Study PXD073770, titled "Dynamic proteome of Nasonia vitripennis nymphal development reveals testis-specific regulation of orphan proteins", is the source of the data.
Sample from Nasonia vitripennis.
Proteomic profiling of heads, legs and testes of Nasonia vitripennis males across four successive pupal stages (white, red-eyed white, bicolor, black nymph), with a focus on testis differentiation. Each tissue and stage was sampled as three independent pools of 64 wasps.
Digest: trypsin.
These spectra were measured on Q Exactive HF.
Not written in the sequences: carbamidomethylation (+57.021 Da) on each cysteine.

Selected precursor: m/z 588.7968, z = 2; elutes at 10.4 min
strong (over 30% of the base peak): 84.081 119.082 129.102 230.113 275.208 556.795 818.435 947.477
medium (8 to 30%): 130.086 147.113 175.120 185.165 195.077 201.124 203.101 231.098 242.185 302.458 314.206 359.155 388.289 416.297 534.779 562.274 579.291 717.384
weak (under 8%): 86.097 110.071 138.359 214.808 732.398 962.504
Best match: TQETGEDLRK 99%
Theoretical neutral mass: 1175.5782 Da; Error: +0.7 ppm; Backbone bonds with an ion: 5 of 9; Protein match: Signal transducer and activator of transcription (100121885, A0A7M7QWY5); Protein positions: 160-169; Species: Nasonia vitripennis; Observed mass: 1175.579 Da
Assignments: {"147.113": "y1", "416.297": "y3", "717.384": "y6", "818.435": "y7", "947.477": "y8", "230.113": "b2", "359.155": "b3", "129.102": "y1-H2O", "130.086": "y1-NH3", "203.101": "int(ET-CO)", "231.098": "int(ET)", "84.081": "immonium K-NH3", "86.097": "immonium L/I"}